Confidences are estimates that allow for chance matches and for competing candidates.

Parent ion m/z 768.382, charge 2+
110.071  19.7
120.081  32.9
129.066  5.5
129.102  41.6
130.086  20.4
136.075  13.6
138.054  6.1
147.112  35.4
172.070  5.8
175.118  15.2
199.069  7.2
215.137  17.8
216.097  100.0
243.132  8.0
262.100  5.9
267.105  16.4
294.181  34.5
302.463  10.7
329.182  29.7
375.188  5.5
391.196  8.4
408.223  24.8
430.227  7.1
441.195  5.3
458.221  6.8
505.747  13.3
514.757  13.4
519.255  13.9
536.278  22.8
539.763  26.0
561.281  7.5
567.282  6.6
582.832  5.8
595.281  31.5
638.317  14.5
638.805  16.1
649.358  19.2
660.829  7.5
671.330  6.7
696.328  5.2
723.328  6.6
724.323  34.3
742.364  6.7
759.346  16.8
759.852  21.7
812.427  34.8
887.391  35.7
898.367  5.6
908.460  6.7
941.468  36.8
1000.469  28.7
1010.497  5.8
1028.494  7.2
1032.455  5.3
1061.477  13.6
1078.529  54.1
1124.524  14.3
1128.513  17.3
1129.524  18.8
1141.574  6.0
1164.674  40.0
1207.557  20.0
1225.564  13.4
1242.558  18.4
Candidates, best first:
* TNLEHEYIQNFK - 90%
Theoretical neutral mass: 1534.7416 Da
Bond coverage: 10 of 11
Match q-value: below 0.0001
Protein's organism: Nasonia vitripennis
Precursor neutral mass: 1534.749 Da
Peak identities: y1 at 147.11; y2 at 294.18; y3 at 408.22; y4 at 536.28; y5 at 649.36; y6 at 812.43; y7 at 941.47; y8 at 1078.53; y8^2+ at 539.76; y9 at 1207.56; y10^2+ at 660.83; b2 at 216.10; b3 at 329.18; b4 at 458.22; b5 at 595.28; b6 at 724.32; b7 at 887.39; b8 at 1000.47; b9 at 1128.51; b10 at 1242.56; y1-H2O at 129.10; y1-NH3 at 130.09; y3-NH3 at 391.20; y4-NH3 at 519.26; b2-NH3 at 199.07; b4-NH3 at 441.20; a4 at 430.23; a5 at 567.28; a6 at 696.33; p-NH3^2+ at 759.85; internal LE-CO at 215.14; internal LE at 243.13; internal EH at 267.11; immonium H at 110.07; immonium F at 120.08; immonium Y at 136.08; b9 iso1 at 1129.52

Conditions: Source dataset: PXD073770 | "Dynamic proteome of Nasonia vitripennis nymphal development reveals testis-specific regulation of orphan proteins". The origin of the sample is Nasonia vitripennis. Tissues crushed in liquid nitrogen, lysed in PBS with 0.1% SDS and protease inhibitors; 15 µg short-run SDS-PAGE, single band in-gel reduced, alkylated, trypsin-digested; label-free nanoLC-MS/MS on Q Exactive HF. The protein sample was treated with trypsin for digestion. Acquisition was done on Q Exactive HF.